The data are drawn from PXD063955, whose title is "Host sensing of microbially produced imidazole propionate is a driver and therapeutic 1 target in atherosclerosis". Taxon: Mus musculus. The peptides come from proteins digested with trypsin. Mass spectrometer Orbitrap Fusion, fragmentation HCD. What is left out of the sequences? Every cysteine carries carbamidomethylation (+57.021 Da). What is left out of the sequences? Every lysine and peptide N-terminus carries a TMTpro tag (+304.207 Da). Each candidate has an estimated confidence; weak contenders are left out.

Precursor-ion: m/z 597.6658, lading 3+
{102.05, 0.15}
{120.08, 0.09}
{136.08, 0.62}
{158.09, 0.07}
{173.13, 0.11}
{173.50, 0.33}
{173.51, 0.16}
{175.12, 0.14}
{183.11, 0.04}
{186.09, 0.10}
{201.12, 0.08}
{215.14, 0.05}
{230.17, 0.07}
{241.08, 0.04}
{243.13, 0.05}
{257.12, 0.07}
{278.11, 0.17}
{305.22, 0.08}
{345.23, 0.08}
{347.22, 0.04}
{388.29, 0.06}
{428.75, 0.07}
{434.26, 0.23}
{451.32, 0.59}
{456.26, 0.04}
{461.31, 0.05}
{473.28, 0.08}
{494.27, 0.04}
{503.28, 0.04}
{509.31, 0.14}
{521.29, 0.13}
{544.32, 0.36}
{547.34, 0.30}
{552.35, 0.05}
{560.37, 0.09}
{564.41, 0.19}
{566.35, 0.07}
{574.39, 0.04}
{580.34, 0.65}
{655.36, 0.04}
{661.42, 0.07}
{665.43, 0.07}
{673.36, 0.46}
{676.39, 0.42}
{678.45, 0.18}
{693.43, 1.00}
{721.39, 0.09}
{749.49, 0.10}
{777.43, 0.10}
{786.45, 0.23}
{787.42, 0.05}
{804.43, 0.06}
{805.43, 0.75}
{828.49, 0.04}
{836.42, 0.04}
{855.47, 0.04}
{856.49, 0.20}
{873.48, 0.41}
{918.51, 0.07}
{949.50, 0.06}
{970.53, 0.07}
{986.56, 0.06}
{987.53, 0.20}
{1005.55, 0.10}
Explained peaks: y1 at 175.12; y3 at 345.23; y4 at 473.28; y5 at 544.32; y6 at 673.36; y7 at 786.45; y8 at 873.48; y9 at 986.56; b1 at 434.26; b2 at 547.34; b3 at 676.39; b4 at 805.43; b5 at 918.51; b6 at 1005.55; y1-NH3 at 158.09; y4-NH3 at 456.26; y6-H2O at 655.36; y8-H2O at 855.47; b4-H2O at 787.42; b6-H2O at 987.53; a4 at 777.43; int AQG at 257.12; imm E at 102.05; intact tag at 305.22
Candidates:
1. ELEELSLEAQGIR: 99%
Mods: only the fixed ones
Formula: C71[13C]7H132N18[15N]2O27
Calculated mass: 1789.9746 Da
Precursor mass error: +0.5 ppm
Bond coverage: 11 of 12
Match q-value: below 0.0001
From protein: Eukaryotic translation initiation factor 5B (Eif5b, Q05D44)
Location: 61-73
Measured neutral mass: 1789.976 Da
Order not fixed by the main ion series: G11-I12